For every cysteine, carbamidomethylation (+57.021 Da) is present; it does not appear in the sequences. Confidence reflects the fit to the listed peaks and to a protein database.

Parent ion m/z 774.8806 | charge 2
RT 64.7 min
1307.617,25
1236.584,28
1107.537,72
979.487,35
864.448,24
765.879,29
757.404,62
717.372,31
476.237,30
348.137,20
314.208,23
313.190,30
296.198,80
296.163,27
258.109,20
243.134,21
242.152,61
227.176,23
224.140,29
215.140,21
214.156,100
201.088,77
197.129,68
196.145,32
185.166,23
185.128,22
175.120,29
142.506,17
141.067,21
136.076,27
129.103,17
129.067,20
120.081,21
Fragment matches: 476.237 (y(4)+); 717.372 (y(7)+ +GAL); 864.448 (y(8)+ +F); 979.487 (y(9)+ +D); 1107.537 (y(11)+ +GA); 1236.584 (y(12)+ +E); 1307.617 (y(13)+ +A); 242.152 (b(2)+ +QL); 313.190 (b(3)+ +A); 129.103 (y(1)-H2O+); 224.140 (b(2)-H2O+); 296.163 (b(3)-NH3+); 214.156 (a(2)+); 765.879 (p-H2O++); 129.067 (int. GA); 185.128 (int. LA); 201.088 (int. AE); 258.109 (int. AEG); 120.081 (imm. F)
Top candidate: QLAEGADFGALAEEK
Probability: 99%
Other candidates: none close
Mods: none
Molecular formula: C67H105N17O25
Matched intensity: 60%
Bond coverage: 7 of 14
Protein: Parvulin-like PPIase (Pden_2598, A1B591)
Measured neutral mass: 1547.747 Da
Order not fixed by the main ion series: Q1-L2, G5-A6, G9-L11, A12-K15

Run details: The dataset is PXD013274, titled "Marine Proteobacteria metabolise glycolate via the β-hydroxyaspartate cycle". The sample was prepared from Paracoccus denitrificans PD1222. Mid-exponential cells in minimal medium with succinate or glycolate; SDS lysis with heat and sonication, TCEP reduction, iodoacetamide alkylation, SP3 cleanup, trypsin digestion, C18 desalting; LC-MS/MS on Q Exactive. Recorded for this sample: strain: PD1222; material: cells; time: mid-exponential phase; extract: SDS lysate, tryptic peptides (SP3). The digesting enzyme was trypsin. Tandem mass spectra were obtained on Q Exactive.